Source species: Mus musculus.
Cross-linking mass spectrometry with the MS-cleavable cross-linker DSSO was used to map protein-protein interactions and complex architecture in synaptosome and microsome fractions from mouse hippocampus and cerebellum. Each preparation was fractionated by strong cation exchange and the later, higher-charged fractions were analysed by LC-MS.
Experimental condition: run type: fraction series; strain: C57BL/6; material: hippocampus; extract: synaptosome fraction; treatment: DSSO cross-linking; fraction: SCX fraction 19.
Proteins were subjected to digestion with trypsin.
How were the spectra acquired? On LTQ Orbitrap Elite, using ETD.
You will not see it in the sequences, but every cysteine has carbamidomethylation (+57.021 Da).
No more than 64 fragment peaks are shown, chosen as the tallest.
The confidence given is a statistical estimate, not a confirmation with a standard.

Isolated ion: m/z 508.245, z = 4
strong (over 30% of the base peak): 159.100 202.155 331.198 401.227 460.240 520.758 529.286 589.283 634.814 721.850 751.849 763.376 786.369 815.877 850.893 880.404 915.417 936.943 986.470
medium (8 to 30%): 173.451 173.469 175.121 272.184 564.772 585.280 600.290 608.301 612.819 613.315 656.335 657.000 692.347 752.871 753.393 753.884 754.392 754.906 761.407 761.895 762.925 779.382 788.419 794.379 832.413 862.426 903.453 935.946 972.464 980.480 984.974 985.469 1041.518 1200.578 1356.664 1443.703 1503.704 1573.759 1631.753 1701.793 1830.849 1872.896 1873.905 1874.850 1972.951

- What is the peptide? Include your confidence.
  ALEEESRAHEVSM(ox)QELR - 99%

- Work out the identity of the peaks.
  159.10 [z1] | 175.12 [y1] | 202.16 [c2] | 272.18 [z2] | 331.20 [c3] | 401.23 [z3] | 460.24 [c4] | 520.76 [c9(2+)] | 529.29 [z4] | 585.28 [c10(2+)] | 589.28 [c5] | 600.29 [z10(2+)] | 634.81 [c11(2+)] | 721.85 [z12(2+)] | 751.85 [c13(2+)] | 786.37 [z13(2+)] | 815.88 [c14(2+)] | 832.41 [c7] | 850.89 [z14(2+)] | 862.43 [z7] | 880.40 [c15(2+)] | 903.45 [c8] | 915.42 [z15(2+)] | 936.94 [c16(2+)] | 1356.66 [z11+H] | 1443.70 [z12+H] | 1701.79 [z14+H]

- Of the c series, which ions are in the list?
  c2, c3, c4, c5, c7, c8, c9, c10, c11, c13, c14, c15 and c16.

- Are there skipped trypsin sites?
  The sequence shows 1: after R7.

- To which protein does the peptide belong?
  Myosin-14 (Myh14, Q6URW6), residues 1203 to 1219.